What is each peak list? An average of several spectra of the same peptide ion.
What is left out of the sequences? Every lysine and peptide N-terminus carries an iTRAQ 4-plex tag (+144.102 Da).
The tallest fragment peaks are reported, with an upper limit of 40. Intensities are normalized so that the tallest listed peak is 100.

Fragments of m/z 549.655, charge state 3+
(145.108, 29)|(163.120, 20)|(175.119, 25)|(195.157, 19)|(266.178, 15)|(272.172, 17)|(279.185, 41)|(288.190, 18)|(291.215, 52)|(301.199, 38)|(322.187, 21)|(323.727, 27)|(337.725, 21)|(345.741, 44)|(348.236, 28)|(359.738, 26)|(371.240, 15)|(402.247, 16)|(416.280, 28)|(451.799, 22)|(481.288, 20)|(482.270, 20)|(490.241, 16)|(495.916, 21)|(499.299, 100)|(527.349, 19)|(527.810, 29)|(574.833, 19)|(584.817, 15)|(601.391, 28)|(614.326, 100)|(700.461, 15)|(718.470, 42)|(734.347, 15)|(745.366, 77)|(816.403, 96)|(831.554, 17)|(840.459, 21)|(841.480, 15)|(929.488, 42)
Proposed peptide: KTTVLAMDQVPR, 99%
Chemical formula: C66[13C]6H127N19[15N]2O20S; Calculated mass: 1645.9429 Da; Explained intensity: 62%; Bond coverage: 8 of 11; Residues the ladder does not order: K1-V4
Peak assignments:
145.108: whole tag
175.119: y1+
272.172: y2+
301.199: b3-H2O++
359.738: b4++
371.240: y3+
416.280: b5++
451.799: b6++
481.288: y4-H2O+
482.270: y4-NH3+
499.299: y4+
574.833: b8++
601.391: b3-H2O+
614.326: y5+
700.461: b4-H2O+
718.470: b4+
745.366: y6+
816.403: y7+
831.554: b5+
929.488: y8+

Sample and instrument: The material is from Plasmodium falciparum. How were the ions fragmented? By HCD.